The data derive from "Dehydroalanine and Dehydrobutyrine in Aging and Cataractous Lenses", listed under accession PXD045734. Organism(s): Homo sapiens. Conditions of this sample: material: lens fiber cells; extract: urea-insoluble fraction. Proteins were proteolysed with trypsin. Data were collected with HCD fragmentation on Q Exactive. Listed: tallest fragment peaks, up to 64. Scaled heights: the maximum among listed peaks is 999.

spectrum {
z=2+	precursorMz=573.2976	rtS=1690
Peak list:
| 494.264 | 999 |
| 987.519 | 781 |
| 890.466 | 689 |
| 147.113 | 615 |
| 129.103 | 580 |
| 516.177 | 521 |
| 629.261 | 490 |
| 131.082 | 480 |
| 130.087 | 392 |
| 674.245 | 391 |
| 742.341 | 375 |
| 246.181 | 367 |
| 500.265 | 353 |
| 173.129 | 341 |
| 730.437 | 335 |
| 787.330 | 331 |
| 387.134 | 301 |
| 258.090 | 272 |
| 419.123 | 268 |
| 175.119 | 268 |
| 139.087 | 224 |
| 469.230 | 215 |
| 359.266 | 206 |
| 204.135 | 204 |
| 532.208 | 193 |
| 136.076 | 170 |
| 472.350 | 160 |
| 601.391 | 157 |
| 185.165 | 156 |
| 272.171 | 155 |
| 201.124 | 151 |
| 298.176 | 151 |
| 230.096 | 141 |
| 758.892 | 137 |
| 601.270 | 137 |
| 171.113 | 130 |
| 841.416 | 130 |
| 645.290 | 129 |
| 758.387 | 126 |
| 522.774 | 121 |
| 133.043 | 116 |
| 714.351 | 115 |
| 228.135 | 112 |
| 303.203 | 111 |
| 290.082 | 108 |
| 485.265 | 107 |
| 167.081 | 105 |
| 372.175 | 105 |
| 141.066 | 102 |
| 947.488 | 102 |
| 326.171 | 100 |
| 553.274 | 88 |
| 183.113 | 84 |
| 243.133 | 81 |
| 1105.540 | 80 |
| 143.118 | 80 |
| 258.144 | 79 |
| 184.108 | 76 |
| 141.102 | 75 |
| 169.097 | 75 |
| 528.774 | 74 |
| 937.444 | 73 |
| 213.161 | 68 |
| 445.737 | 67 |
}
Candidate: (cam)-TPC(cam)EEILVK
Est. probability: 0.90
Mods: carbamidomethylation on the N-terminus and carbamidomethylation on C3
Chemical formula: C49H84N12O17S
Matched intensity: 69%
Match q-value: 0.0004
Source protein: Filamin-A (FLNA, P21333)
Residues: 2599-2607
Organism: Homo sapiens
Observed mass: 1144.581 Da
Assigned peaks:
y1-H2O 129.103
y1-NH3 130.087
a1 131.082
imm C(cam) 133.043
y1 147.113
LV-CO internal 185.165
LV internal 213.161
a2 228.135
PC(cam)-CO internal 230.096
EI internal 243.133
y2 246.181
PC(cam) internal 258.090
C(cam)E internal 290.082
y3 359.266
EEI internal 372.175
PC(cam)E internal 387.134
C(cam)EE internal 419.123
y7²⁺ 445.737
y4 472.350
EEIL internal 485.265
y8²⁺ 494.264
PC(cam)EE internal 516.177
C(cam)EEI internal 532.208
y5 601.391
PC(cam)EEI internal 629.261
b5 674.245
y6 730.437
PC(cam)EEIL internal 742.341
b6 787.330
y7 890.466
y8 987.519